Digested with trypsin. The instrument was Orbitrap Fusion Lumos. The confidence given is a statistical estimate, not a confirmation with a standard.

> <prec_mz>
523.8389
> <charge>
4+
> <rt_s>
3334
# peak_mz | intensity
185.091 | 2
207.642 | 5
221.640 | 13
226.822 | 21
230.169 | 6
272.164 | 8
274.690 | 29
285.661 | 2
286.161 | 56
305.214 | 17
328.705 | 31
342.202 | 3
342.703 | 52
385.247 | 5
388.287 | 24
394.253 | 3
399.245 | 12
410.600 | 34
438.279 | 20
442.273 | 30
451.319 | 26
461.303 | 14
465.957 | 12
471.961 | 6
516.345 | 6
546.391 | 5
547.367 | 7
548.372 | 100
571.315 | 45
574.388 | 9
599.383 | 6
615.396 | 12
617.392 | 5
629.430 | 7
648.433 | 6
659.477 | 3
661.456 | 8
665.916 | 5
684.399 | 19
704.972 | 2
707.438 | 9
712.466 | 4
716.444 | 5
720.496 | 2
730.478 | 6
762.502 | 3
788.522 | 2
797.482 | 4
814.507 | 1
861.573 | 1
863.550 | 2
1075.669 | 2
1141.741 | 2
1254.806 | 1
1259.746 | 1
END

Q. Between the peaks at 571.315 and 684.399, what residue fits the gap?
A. The match is leucine or isoleucine (L/I): gap 113.084, residue mass 113.084.

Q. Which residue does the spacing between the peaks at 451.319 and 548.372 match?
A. Observed 97.053, residue mass 97.053, matched to proline (P).

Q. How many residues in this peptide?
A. It has 10 residues.

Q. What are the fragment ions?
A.
| m/z | ion |
|---|---|
| 451.319 | y1 |
| 548.372 | y2 |
| 274.690 | y2++ |
| 661.456 | y3 |
| 762.502 | y4 |
| 863.550 | y5 |
| 648.433 | y6++ |
| 704.972 | y7++ |
| 442.273 | b1 |
| 221.640 | b1++ |
| 571.315 | b2 |
| 286.161 | b2++ |
| 684.399 | b3 |
| 342.703 | b3++ |
| 797.482 | b4 |
| 399.245 | b4++ |
| 615.396 | b5++ |
| 410.600 | b5+++ |
| 665.916 | b6++ |
| 716.444 | b7++ |
| 707.438 | b7-H2O++ |
| 546.391 | internal-IK(tmtpro) |
| 659.477 | internal-IIK(tmtpro) |
| 788.522 | internal-EIIK(tmtpro) |
| 305.214 | cleaved tag |

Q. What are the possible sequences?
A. (tmtpro)-HEIIK(tmtpro)TTLPK(tmtpro)
Posterior probability: 99%

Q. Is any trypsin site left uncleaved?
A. 1: after K5.